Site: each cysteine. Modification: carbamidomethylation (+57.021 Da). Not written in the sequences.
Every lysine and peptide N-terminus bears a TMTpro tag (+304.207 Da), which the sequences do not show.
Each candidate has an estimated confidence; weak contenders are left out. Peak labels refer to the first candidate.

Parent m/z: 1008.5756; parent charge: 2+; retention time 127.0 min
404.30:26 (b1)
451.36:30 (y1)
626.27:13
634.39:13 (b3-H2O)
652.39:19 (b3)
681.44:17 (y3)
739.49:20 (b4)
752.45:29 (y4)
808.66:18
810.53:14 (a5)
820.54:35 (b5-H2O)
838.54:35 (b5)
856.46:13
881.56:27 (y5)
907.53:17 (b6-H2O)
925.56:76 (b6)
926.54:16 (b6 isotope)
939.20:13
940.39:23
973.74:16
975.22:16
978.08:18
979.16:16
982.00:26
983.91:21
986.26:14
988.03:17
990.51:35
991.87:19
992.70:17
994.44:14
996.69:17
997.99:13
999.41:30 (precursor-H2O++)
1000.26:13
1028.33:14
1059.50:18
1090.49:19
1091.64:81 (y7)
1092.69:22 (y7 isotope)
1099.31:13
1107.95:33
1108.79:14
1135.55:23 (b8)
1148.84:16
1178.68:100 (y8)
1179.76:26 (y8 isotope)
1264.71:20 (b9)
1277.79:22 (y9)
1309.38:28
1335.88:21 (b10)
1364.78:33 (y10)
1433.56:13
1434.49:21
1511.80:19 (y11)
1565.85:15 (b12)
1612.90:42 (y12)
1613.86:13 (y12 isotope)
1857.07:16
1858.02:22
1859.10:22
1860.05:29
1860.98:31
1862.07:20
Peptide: VTFSVSPIEATEK
How sure: 99%
Calculated mass: 2015.1436 Da | Explained intensity: 55% | Bond coverage: 10 of 12 | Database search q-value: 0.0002 | Organism: Homo sapiens | Order not fixed by the main ion series: P7-I8, T11-E12

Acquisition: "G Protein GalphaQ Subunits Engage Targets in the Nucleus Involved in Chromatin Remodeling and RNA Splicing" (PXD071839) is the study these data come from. Origin (species): Homo sapiens. Sample details: strain: HEK293A; material: cells; extract: streptavidin pulldown of biotinylated proteins; multiplexed conditions: Galphaq(Q209L)-TurboID, Galphaq(wild type)-TurboID, TurboID-CaaX control. The digest was prepared with trypsin. The measurements used Orbitrap Fusion as the mass spectrometer and CID for fragmentation. The fragment scans are low resolution (about ±0.5 m/z).